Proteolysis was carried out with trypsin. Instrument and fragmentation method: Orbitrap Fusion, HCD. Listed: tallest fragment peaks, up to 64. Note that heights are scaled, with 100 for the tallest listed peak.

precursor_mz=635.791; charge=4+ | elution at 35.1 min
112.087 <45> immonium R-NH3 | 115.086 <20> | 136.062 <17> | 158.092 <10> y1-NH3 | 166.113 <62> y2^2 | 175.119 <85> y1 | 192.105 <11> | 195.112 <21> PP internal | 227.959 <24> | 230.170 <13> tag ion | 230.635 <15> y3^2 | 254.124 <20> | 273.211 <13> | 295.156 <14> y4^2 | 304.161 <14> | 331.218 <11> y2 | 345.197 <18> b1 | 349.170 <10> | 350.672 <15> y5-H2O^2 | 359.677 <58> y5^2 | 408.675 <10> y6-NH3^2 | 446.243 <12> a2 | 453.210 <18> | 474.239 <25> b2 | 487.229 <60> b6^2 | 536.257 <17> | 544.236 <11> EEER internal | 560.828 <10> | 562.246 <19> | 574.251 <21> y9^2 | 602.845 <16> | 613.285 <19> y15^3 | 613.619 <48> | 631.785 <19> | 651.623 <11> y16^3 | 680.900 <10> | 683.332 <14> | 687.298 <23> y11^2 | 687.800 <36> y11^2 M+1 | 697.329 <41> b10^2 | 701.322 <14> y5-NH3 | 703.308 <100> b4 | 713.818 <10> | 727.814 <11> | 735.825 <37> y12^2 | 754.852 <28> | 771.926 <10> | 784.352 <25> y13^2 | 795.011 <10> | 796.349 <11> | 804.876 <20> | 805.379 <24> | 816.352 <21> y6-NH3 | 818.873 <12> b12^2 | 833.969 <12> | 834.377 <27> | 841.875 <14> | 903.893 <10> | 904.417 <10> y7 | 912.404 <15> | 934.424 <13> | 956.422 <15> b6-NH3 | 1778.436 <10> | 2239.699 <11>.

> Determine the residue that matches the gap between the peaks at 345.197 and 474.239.
Taking the difference yields 129.042, in agreement with glutamate (E), residue mass 129.043.

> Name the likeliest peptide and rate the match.
[+229.1629]-DENDNRPPPENEADEEERR
Assignment confidence: 99%